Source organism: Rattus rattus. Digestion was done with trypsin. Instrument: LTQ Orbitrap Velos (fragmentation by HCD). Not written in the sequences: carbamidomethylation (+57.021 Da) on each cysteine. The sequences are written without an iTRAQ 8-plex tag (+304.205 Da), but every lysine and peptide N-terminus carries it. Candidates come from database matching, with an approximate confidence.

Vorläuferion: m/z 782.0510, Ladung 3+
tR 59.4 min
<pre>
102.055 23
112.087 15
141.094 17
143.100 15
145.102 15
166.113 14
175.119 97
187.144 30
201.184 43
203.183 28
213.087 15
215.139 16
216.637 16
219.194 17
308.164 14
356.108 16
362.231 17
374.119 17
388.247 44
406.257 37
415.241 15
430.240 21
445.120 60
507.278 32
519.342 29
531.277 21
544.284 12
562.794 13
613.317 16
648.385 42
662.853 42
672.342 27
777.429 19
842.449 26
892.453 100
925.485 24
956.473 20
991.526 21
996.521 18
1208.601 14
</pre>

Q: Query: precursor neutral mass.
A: Take the m/z, subtract 1.00728, multiply what remains by 3, and you get 2343.131 Da.

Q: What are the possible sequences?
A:
1) TLEEDVM(ox)EAM(ox)GIQETRR (0.99)

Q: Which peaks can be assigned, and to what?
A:
  102.055 imm(E)
  112.087 imm(R-NH3)
  166.113 y2²⁺
  175.119 y1
  216.637 y3²⁺
  356.108 internal EED-H2O
  374.119 internal EED
  406.257 b1
  415.241 y3-NH3
  430.240 y7²⁺
  519.342 b2
  544.284 y4-NH3
  648.385 b3
  672.342 y5-NH3
  777.429 b4
  842.449 y7-NH3
  892.453 b5
  991.526 b6

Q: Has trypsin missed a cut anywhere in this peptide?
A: 1, after R16.